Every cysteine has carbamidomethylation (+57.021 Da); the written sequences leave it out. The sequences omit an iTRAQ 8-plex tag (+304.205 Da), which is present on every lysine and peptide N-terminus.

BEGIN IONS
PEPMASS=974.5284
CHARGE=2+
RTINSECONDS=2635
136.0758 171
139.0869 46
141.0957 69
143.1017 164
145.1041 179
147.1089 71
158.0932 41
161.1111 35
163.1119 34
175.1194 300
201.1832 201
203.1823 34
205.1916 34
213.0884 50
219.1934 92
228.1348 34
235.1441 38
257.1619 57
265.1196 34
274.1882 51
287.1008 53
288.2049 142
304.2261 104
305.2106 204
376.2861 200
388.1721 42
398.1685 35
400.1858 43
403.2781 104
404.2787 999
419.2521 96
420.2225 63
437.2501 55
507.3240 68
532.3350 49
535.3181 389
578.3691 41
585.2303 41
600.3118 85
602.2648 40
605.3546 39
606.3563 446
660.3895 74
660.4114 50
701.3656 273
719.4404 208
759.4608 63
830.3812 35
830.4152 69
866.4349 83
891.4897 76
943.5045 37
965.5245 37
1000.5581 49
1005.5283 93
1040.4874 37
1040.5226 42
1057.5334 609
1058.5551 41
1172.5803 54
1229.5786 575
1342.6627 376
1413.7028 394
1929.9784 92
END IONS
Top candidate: VMAIGDNIETYYVR
Reliability: 99%
Elemental formula: C80[13C]7H138N21[15N]O26S | Monoisotopic mass: 1947.0079 Da | Mass error: +17.6 ppm | Intensity explained: 73% | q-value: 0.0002 | Observed mass: 1947.042 Da | Stretches of unproven order: none
Matched peaks: [(175.12, "y1"), (274.19, "y2"), (437.25, "y3"), (600.31, "y4"), (701.37, "y5"), (830.42, "y6"), (943.50, "y7"), (1057.53, "y8"), (1172.58, "y9"), (1229.58, "y10"), (1342.66, "y11"), (1413.70, "y12"), (404.28, "b1"), (535.32, "b2"), (606.36, "b3"), (719.44, "b4"), (891.49, "b6"), (1005.53, "b7"), (158.09, "y1-17"), (257.16, "y2-17"), (420.22, "y3-17"), (1040.49, "y8-17"), (376.29, "a1"), (507.32, "a2"), (578.37, "a3"), (965.52, "precursor-18^2"), (228.13, "int. NI"), (265.12, "int. TY"), (287.10, "int. GDN"), (136.08, "imm. Y"), (305.21, "tag ion")]

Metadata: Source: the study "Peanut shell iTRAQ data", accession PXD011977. The sample was taken from Arachis hypogaea. Experimental condition: run type: fraction series; material: shell; extract: high-pH reversed-phase peptide fraction; itraq channels: mixed treatment conditions. Protease for the digest: trypsin. Spectra were acquired on TripleTOF 5600.